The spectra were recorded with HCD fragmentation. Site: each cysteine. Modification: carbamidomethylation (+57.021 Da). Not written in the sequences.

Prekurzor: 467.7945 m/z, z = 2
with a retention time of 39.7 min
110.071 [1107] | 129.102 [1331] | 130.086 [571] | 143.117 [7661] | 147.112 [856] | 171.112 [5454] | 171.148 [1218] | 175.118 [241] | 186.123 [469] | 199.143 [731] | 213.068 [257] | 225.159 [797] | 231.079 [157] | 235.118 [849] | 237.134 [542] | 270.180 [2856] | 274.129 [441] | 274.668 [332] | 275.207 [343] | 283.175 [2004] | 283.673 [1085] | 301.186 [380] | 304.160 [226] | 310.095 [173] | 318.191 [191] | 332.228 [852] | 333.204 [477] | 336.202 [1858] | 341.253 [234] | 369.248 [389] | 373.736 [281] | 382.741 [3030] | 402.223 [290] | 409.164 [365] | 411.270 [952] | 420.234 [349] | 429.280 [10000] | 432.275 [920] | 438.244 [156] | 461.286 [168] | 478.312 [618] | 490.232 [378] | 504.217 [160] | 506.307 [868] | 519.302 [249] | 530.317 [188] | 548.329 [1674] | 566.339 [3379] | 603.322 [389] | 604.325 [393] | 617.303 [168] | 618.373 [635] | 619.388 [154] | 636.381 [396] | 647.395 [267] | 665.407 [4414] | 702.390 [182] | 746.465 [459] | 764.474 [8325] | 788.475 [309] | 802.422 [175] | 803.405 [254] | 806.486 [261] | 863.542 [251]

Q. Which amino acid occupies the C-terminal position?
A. Lysine, written K.

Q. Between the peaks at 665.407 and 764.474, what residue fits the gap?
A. A gap of 99.067 fits valine (V), residue mass 99.068.

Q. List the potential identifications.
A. AVVVHPGKK (99%)

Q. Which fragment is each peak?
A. 110.07 [imm(H)]; 129.10 [y1-H2O]; 130.09 [y1-NH3]; 143.12 [a2]; 147.11 [y1]; 171.11 [b2]; 171.15 [internal VV-CO]; 186.12 [internal GK]; 199.14 [internal VV]; 235.12 [internal HP]; 237.13 [internal VH]; 270.18 [b3]; 275.21 [y2]; 283.18 [internal PGK]; 283.67 [y5++]; 332.23 [y3]; 333.20 [y6++]; 336.20 [internal VVH]; 341.25 [a4]; 369.25 [b4]; 382.74 [y7++]; 411.27 [y4-H2O]; 420.23 [internal HPGK]; 429.28 [y4]; 432.28 [y8++]; 478.31 [a5]; 506.31 [b5]; 566.34 [y5]; 665.41 [y6]; 764.47 [y7]; 788.48 [b8]; 863.54 [y8]

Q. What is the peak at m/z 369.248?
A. That peak, m/z 369.248, is b4: the first 4 residues (AVVV), charge 1+.

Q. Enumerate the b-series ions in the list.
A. b2, b3, b4, b5 and b8.